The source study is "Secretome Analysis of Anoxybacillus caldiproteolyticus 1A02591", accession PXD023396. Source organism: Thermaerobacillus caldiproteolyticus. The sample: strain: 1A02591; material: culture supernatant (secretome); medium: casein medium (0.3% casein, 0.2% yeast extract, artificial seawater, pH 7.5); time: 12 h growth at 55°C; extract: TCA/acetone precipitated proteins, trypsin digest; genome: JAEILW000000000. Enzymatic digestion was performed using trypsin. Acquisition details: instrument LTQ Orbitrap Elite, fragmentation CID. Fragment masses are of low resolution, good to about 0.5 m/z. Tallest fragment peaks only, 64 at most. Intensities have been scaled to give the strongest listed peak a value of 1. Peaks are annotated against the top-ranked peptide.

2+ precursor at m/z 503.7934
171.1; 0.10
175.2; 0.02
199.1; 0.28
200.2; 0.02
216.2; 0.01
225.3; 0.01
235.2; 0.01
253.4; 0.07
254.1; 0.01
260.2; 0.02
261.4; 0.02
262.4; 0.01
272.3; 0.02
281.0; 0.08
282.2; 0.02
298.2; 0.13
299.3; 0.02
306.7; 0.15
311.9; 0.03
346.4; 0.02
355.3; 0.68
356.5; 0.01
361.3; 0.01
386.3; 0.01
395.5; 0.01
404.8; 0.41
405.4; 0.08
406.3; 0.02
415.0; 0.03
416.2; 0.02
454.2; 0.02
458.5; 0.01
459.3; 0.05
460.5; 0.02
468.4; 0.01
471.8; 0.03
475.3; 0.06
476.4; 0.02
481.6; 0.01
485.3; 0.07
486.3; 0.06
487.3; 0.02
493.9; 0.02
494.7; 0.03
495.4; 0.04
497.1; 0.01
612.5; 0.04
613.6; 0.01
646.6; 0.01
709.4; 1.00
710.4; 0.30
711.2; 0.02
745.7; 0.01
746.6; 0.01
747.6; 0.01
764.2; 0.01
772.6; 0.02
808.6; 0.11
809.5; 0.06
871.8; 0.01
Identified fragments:
y(1): 175.2
y(4): 475.3
y(5): 612.5
y(5)²⁺: 306.7
y(6): 709.4
y(6)²⁺: 355.3
y(7): 808.6
y(7)²⁺: 404.8
b(2): 199.1
b(3): 298.2
a(2): 171.1
y(4) M+1: 476.4
y(5) M+1: 613.6
y(6) M+1: 710.4
y(7) M+1: 809.5
Sequence: VVVPHNVSR [firm, 99%]
Theoretical neutral mass: 1005.5720 Da; Mass error: +0.3 ppm; Share of listed intensity explained: 76%; From protein: Nonribosomal peptide synthetase DhbF (HNR31_002825, A0A7V9Z8P6); Protein positions: 1740-1748; Neutral mass: 1005.572 Da; Termini: one end was not made by the enzyme